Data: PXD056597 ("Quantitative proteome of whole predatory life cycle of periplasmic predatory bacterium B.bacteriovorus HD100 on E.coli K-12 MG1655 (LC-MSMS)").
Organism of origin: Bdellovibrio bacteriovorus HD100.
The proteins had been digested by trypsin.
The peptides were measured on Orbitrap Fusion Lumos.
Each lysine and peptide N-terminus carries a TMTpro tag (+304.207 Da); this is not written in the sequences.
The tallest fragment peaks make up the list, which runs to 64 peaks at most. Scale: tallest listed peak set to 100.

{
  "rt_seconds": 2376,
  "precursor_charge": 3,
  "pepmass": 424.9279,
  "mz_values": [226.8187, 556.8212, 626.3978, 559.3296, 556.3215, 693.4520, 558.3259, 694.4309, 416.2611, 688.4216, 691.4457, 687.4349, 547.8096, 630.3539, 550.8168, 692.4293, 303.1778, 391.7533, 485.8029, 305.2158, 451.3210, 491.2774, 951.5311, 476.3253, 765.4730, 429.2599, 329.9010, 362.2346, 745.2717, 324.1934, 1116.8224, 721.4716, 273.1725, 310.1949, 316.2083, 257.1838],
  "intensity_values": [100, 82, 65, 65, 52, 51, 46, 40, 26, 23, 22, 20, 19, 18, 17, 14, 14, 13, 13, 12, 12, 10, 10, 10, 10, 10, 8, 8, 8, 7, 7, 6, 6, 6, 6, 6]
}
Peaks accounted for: 303.1778 = y3; 305.2158 = cleaved tag; 324.1934 = b3^2+; 362.2346 = b1; 391.7533 = y7^2+; 416.2611 = y4; 429.2599 = b5^2+; 485.8029 = b6^2+; 491.2774 = b2; 626.3978 = y6; 630.3539 = b3-17; 765.4730 = y7-17
Possible sequences:
#1 GERPLLAGR (confidence 98%)
Monoisotopic mass: 1271.7635 Da | Error: -1.2 ppm | Intensity explained: 24% | Source protein: Putative exonuclease (Bd3140, Q6MIL5) | Neutral mass: 1271.762 Da | Stretches of unproven order: P4-L5, A7-R9